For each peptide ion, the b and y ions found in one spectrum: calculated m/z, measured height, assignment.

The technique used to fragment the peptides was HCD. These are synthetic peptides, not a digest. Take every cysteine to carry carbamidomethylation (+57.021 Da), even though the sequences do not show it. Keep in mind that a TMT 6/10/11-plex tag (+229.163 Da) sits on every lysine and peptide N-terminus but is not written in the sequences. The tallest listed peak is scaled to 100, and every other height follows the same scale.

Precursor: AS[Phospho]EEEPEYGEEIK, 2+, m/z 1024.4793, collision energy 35
301.207; I=50 b(1) / 376.276; I=100 y(1) / 468.206; I=7 b(2) / 489.360; I=50 y(2) / 618.402; I=29 y(3)
726.291; I=15 b(4) / 747.445; I=7 y(4) / 804.466; I=37 y(5) / 855.333; I=23 b(5) / 967.530; I=33 y(6)
1081.429; I=4 b(7) / 1096.572; I=5 y(7) / 1193.625; I=72 y(8) / 1322.668; I=11 y(9) / 1451.710; I=8 y(10)
1580.753; I=6 y(11)

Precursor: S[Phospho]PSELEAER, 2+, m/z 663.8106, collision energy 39
175.119; I=100 y(1) / 304.162; I=7 y(2) / 375.199; I=52 y(3) / 397.169; I=55 b(1) / 465.730; I=1 y(8)++
504.241; I=10 y(4) / 617.325; I=30 y(5) / 710.296; I=11 b(4) / 746.368; I=8 y(6) / 823.380; I=6 b(5)
833.400; I=12 y(7) / 930.453; I=72 y(8) / 952.423; I=6 b(6) / 1023.460; I=3 b(7) / 1152.502; I=1 b(8)

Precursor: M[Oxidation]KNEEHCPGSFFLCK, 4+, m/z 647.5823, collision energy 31
268.657; I=10 y(2)++ / 325.199; I=10 y(3)++ / 376.276; I=30 y(1) / 398.733; I=4 y(4)++ / 415.222; I=2 b(6)+++
468.565; I=14 b(7)+++ / 472.267; I=2 y(5)++ / 489.278; I=5 b(4)++ / 519.923; I=20 b(9)+++ / 536.306; I=100 y(2)
548.934; I=25 b(10)+++ / 553.799; I=9 b(5)++ / 592.820; I=13 y(8)++ / 597.957; I=21 b(11)+++ / 622.329; I=30 b(6)++
649.390; I=63 y(3) / 672.836; I=2 y(9)++ / 684.674; I=4 b(13)+++ / 702.344; I=42 b(7)++ / 779.381; I=4 b(9)++
796.459; I=32 y(4) / 822.897; I=10 b(10)++ / 896.432; I=14 b(11)++ / 943.527; I=11 y(5) / 969.966; I=12 b(12)++
1026.508; I=3 b(13)++ / 1030.559; I=4 y(6) / 1087.581; I=2 y(7) / 1106.592; I=2 b(5) / 1184.634; I=11 y(8)